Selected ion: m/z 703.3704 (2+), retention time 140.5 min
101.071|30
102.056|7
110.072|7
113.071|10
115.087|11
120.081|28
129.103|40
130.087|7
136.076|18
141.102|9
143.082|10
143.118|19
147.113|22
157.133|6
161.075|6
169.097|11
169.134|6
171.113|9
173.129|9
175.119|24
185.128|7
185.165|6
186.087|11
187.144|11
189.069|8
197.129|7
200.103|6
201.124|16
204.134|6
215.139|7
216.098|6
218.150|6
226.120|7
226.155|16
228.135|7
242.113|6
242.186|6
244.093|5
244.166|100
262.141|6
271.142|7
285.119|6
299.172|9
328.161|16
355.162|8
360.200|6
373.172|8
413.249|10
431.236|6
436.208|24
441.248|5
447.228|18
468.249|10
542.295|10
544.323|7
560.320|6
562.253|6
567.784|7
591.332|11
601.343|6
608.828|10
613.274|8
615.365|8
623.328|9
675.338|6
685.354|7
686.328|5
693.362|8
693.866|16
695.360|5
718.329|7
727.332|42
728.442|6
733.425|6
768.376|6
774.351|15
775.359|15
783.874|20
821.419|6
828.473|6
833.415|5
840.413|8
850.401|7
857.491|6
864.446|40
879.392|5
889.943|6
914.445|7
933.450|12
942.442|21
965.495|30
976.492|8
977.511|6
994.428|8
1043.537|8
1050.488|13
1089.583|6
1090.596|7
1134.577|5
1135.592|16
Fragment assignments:
- immonium Q, 101.071
- a2, 115.087
- immonium F, 120.081
- y1-H2O, 129.103
- y1-NH3, 130.087
- b2, 143.082
- y1, 147.113
- b3, 271.142
- b4, 328.161
- a5, 413.249
- b5, 441.248
- b6, 542.295
- y11-H2O++, 623.328
- y7, 864.446
- y8, 965.495
- y10, 1135.592
Interpretation: AAQGITPFTD[+57.0215]LSK (confidence 0.70)
Observed mass: 1404.726 Da

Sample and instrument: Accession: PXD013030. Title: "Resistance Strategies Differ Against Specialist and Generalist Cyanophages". Recorded for this sample: organism: Synechococcus; treatment: cyanophage infection. Protein digestion was performed with trypsin. Fragmentation was carried out by HCD, with Q Exactive as the instrument.